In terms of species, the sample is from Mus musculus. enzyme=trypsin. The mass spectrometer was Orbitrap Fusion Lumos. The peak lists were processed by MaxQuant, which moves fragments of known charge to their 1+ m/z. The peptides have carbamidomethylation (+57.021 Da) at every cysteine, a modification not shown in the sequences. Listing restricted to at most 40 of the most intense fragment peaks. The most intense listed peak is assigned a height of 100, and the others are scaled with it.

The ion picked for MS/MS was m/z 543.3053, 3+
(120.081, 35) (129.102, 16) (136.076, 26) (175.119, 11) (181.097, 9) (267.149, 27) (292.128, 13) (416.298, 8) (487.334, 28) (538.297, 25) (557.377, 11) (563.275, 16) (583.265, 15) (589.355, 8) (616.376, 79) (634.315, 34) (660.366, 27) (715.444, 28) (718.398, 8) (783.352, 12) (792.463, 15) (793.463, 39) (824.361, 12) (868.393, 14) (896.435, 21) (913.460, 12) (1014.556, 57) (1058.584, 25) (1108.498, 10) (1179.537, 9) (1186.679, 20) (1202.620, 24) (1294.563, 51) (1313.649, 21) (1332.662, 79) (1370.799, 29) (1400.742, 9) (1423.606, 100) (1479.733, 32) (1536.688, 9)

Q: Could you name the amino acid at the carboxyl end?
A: That is arginine (R).

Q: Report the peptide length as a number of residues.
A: 14 residues.

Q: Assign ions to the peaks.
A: 616.376 (y5), 1370.799 (y12), 487.334 (y4), 715.444 (y6), 1058.584 (y9), 896.435 (b8-17), 1186.679 (y10), 913.460 (b8), 783.352 (b7-17), 175.119 (y1), 718.398 (b13-18^2+), 416.298 (y3)

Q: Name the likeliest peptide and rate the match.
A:
1. QEALKN(+0.98)DLVEALKR, probability 98%

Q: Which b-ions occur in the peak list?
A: b8.